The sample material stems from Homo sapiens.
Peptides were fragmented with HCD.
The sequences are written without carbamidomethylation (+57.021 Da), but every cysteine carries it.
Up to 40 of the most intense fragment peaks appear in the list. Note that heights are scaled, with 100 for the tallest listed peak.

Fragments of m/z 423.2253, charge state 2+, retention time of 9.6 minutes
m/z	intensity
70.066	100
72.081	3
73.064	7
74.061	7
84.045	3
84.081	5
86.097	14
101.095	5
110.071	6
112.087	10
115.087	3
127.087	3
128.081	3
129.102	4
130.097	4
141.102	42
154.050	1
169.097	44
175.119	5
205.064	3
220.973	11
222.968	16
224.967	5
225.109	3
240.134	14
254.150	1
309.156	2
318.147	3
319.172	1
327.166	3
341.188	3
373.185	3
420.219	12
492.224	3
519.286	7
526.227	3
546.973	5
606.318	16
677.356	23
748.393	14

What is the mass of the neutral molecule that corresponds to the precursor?
That works out to 844.436 Da: (m/z − 1.00728) × 2.

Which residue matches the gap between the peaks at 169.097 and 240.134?
gap=71.037; residue=alanine (A); residue mass=71.037

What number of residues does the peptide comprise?
Number of residues: 9.

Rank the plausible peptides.
PAASVTGSR
Match confidence: high
Not ruled out: none

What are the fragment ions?
m/z 70.066: imm(P)
m/z 169.097: b(2)
m/z 141.102: a(2)
m/z 677.356: y(7)
m/z 606.318: y(6)
m/z 748.393: y(8)
m/z 240.134: b(3)
m/z 420.219: y(4)
m/z 112.087: imm(R-NH3)
m/z 74.061: imm(T)
m/z 519.286: y(5)
m/z 175.119: y(1)
m/z 72.081: imm(V)
m/z 327.166: b(4)
m/z 309.156: b(4)-H2O
m/z 319.172: y(3)